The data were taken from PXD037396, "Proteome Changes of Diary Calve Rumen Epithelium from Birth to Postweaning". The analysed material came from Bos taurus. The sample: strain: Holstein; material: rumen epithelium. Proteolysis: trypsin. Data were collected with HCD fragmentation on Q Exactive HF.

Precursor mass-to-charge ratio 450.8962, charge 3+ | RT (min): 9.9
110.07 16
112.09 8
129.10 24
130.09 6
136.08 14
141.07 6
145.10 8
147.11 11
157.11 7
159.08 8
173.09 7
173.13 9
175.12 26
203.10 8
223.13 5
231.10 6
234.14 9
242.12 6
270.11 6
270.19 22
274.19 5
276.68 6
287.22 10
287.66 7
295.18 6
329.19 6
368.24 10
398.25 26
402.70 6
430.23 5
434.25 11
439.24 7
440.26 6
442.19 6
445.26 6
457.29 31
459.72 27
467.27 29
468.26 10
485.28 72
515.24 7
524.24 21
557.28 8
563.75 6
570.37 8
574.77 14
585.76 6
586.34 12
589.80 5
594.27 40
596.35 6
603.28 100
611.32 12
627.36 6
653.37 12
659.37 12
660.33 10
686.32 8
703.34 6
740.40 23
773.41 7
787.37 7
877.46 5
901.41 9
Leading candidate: ATTEAHSGPGIGPR 0.99
Formula: C56H91N19O20; Error: -1.5 ppm; Share of listed intensity explained: 17%; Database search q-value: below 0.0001; From protein: CKLF like MARVEL transmembrane domain containing 6 (CMTM6, A0AAA9TGQ9); Observed mass: 1349.667 Da
Marked peaks: 175.12 = y1 | 740.40 = y8 | 110.07 = Imm-H | 653.37 = y7 | 145.10 = a2 | 112.09 = Imm-R-NH3 | 173.09 = b2 | 157.11 = y1-H2O | 439.24 = y9++ | 329.19 = y3 | 596.35 = y6 | 877.46 = y9 | 589.80 = y12++ | 430.23 = y9-H2O++